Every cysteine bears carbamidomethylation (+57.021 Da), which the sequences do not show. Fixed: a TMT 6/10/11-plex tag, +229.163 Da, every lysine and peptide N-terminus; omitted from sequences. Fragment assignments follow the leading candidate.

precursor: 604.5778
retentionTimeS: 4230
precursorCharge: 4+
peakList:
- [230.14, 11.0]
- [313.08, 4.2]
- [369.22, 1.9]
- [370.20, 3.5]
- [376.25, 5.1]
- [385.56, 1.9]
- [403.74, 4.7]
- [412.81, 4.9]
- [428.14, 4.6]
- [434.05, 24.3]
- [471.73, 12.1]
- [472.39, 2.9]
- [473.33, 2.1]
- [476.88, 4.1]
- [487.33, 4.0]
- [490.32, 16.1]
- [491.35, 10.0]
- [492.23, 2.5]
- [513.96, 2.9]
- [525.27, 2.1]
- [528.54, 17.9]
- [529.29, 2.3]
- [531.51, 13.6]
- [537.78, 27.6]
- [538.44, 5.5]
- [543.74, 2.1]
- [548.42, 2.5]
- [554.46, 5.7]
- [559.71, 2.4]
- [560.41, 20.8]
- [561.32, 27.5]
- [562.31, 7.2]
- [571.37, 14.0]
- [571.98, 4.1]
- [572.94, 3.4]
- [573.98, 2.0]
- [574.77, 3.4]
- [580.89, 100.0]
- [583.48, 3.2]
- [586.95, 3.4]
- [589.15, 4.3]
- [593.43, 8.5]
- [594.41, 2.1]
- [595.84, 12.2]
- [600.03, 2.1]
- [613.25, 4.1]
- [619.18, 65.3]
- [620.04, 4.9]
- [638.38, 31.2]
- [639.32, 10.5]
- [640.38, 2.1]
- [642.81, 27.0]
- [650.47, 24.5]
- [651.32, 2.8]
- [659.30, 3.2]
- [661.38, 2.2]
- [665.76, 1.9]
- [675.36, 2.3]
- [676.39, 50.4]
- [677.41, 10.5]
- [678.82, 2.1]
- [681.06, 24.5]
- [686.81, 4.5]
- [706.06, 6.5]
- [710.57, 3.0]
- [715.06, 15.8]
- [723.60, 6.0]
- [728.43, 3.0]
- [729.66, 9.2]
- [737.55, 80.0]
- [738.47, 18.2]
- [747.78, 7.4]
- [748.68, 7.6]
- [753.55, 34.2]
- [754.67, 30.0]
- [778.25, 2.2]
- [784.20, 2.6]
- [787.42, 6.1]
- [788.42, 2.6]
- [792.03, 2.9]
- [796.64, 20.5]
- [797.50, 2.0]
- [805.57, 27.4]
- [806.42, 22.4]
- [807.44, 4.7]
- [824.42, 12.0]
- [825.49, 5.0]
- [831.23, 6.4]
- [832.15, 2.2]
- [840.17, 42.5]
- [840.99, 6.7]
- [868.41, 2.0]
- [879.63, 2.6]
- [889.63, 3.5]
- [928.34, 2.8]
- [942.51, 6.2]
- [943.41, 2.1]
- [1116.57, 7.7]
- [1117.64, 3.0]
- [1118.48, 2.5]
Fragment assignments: 376.25 is y1 +K, 490.32 is y2 +N, 561.32 is y3 +A, 676.39 is y4 +D, 805.57 is y5 +E, 942.51 is y6 +H, 471.73 is y6^2+, 650.47 is y7^2+ +K, 434.05 is y7^3+, 715.06 is y8^2+ +E, 796.64 is y9^2+ +Y, 531.51 is y9^3+, 840.17 is y10^2+ +S, 560.41 is y10^3+, 889.63 is y11^2+ +V, 593.43 is y11^3+, 638.38 is b4, 824.42 is b6 +VS, 1116.57 is b8 +YE, 737.55 is b9^2+ +K, 537.78 is b10^3+ +H, 580.89 is b11^3+ +E, 619.18 is b12^3+ +D, 681.06 is b14^3+ +AN, 642.81 is b13^3+ or y12^3+, 562.31 is y3 isotope, 639.32 is b4 isotope, 677.41 is y4 isotope, 825.49 is b6 isotope, 943.41 is y6 isotope, 1117.64 is b8 isotope
Peptide call: GFGFVSYEKHEDANK (prob. 99%)
Modifications: only the fixed ones; Molecular formula: C102[13C]12H170N23[15N]3O31; Error: -0.7 ppm; Share of listed intensity explained: 66%; Backbone bonds with an ion: 11 of 14; Precursor neutral mass: 2414.282 Da

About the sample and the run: The material is from Homo sapiens. Sample details: fraction: 18. Digest: trypsin. Run on Orbitrap Fusion Lumos, fragmented with CID. Low-resolution MS/MS; allow 0.5 m/z on fragment masses.